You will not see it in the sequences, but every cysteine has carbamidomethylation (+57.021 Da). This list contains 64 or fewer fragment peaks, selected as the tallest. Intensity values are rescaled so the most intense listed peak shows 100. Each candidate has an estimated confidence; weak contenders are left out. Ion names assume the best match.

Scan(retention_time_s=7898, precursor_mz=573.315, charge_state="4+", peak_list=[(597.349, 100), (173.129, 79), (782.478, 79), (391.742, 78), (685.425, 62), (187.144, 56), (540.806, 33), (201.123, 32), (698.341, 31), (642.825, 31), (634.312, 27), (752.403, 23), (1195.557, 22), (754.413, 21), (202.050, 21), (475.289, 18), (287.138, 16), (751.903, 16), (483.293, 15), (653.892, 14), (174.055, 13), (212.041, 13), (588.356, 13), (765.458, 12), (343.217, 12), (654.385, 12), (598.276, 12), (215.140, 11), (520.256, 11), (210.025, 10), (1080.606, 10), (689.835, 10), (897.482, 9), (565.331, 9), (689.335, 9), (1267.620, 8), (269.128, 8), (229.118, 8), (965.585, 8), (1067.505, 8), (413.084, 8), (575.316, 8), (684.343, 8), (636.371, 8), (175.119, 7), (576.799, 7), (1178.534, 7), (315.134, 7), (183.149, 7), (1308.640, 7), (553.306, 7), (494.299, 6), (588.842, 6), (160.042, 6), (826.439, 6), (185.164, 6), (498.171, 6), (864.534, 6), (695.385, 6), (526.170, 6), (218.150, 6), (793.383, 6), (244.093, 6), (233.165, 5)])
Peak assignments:
y2 +AK	218.150
y5 +SVA	475.289
y7 +PI	685.425
y7²⁺	343.217
y8 +P	782.478
y8²⁺	391.742
b2 +SI	201.123
b9²⁺	520.256
b10²⁺ +L	576.799
b11 +D	1267.620
b11²⁺	634.312
b12²⁺ +Q	698.341
y8-NH3	765.458
b7-H2O	793.383
b12-H2O²⁺	689.335
b12-NH3²⁺	689.835
a2	173.129
IT-CO internal	187.144
IT internal	215.140
LD internal	229.118
DQ internal	244.093
PPISV internal	494.299
PPISVA internal	565.331
Peptide candidates:
#1 SITEDKHLDLDQIPPISVAAK | 0.90
Modified residues: none | Elemental formula: C101H168N26O34 | Monoisotopic mass: 2289.2216 Da | Backbone bonds with an ion: 9 of 20 | Precursor neutral mass: 2289.231 Da

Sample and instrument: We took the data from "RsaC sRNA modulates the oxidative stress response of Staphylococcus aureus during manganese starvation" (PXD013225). Source organism: Staphylococcus aureus. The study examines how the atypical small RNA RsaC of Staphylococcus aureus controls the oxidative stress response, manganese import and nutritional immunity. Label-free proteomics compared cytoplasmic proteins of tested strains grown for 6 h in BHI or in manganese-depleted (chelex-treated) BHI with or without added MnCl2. Conditions of this sample: material: cytoplasmic proteins; method: label-free nanoLC-MS/MS. Protease used: trypsin.